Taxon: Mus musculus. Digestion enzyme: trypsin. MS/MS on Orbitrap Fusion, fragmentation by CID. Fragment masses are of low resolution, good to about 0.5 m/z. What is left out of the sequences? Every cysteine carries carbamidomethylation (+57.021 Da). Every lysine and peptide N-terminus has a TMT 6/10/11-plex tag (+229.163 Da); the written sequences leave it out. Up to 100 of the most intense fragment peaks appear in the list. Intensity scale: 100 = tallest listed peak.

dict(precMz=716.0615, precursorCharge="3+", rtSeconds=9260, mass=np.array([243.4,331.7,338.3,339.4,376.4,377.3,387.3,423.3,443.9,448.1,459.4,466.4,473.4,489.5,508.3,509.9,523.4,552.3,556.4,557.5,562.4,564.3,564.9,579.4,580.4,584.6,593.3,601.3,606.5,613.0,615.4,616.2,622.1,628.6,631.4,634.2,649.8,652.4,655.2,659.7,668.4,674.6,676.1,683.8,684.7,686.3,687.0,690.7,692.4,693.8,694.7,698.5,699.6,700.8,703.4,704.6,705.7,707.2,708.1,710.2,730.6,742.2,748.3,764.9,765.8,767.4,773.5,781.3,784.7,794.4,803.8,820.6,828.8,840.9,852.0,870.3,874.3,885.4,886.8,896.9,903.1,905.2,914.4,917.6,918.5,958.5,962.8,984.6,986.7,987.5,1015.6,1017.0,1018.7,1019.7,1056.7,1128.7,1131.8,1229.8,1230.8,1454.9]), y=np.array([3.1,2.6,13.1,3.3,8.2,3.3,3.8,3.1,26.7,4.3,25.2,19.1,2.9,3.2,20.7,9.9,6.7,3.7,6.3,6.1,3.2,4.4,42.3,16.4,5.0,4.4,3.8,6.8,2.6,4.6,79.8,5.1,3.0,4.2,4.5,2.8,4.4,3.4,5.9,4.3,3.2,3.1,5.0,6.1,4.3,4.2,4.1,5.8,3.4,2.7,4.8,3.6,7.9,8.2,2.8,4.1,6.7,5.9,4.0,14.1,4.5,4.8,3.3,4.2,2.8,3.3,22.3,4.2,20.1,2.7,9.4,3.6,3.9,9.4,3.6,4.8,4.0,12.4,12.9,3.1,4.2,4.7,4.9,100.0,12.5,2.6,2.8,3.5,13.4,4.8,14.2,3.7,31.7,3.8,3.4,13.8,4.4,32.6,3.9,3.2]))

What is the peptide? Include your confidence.
1. ESPMVLELTPQIIQYR, probability 0.99

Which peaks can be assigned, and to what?
- 338.3: y2
- 443.9: b6^2+
- 459.4: y7^2+
- 466.4: y3
- 508.3: b7^2+
- 509.9: y8^2+
- 562.4: y4-NH3
- 564.9: b8^2+
- 579.4: y4
- 580.4: y4 M+1
- 615.4: b9^2+
- 692.4: y5
- 710.2: precursor-H2O^3+
- 773.5: b5
- 784.7: b12^2+
- 820.6: y6
- 840.9: b13^2+
- 917.6: y7
- 918.5: y7 M+1
- 986.7: b15^2+
- 1015.6: b7
- 1018.7: y8
- 1019.7: y8 M+1
- 1128.7: b8
- 1131.8: y9
- 1229.8: b9
- 1230.8: b9 M+1
- 1454.9: b11

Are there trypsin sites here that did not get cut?
None.